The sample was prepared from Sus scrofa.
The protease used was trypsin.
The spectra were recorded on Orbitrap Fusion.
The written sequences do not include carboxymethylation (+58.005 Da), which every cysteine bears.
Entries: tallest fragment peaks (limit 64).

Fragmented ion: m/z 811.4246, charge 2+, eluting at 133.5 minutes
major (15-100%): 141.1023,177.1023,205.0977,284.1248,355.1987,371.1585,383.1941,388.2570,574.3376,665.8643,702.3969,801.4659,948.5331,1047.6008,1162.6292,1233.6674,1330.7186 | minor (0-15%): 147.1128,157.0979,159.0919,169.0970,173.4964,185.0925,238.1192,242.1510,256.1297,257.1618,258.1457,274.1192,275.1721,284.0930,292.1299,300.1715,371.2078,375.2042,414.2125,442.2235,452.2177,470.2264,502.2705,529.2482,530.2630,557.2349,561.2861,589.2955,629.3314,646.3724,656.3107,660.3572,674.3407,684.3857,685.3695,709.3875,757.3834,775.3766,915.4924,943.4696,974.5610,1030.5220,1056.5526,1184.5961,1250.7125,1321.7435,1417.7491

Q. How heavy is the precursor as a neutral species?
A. It comes to 1620.835 Da, via (m/z − 1.00728) × 2.

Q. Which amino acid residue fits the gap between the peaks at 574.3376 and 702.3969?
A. Here the gap is 128.0593, a match for glutamine (Q) with its residue mass of 128.0586.

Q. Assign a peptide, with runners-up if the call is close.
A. GFSPADVFVQWLQK
How sure: 0.99

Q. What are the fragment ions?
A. 141.1023 int(PA-CO); 147.1128 y1; 157.0979 int(SP-CO); 159.0919 Imm-W; 169.0970 int(PA); 177.1023 a2; 185.0925 int(SP); 205.0977 b2; 238.1192 int(SPA-H2O); 242.1510 int(LQ); 256.1297 int(SPA); 257.1618 y2-H2O; 258.1457 y2-NH3; 274.1192 b3-H2O; 275.1721 y2; 284.1248 int(PAD); 292.1299 b3; 300.1715 int(WL); 371.1585 int(SPAD); 375.2042 int(FVQ); 383.1941 int(PADV); 388.2570 y3; 414.2125 int(VQW); 530.2630 int(PADVF); 557.2349 b6-H2O; 561.2861 int(FVQW); 574.3376 y4; 629.3314 int(PADVFV); 656.3107 b7-H2O; 665.8643 y11²⁺; 685.3695 y5-NH3; 702.3969 y5; 801.4659 y6; 948.5331 y7; 1047.6008 y8; 1162.6292 y9; 1233.6674 y10; 1330.7186 y11; 1417.7491 y12

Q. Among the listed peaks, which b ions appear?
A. b2 and b3.

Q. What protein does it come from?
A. Ig mu chain C region (A0A8D0WBN2), residues 541 to 554 (other genes whose proteins hold it: 22).

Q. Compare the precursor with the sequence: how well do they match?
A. Since the calculated m/z is 811.4223, the error works out to +2.8 ppm.

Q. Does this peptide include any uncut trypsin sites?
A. Missed sites: 0.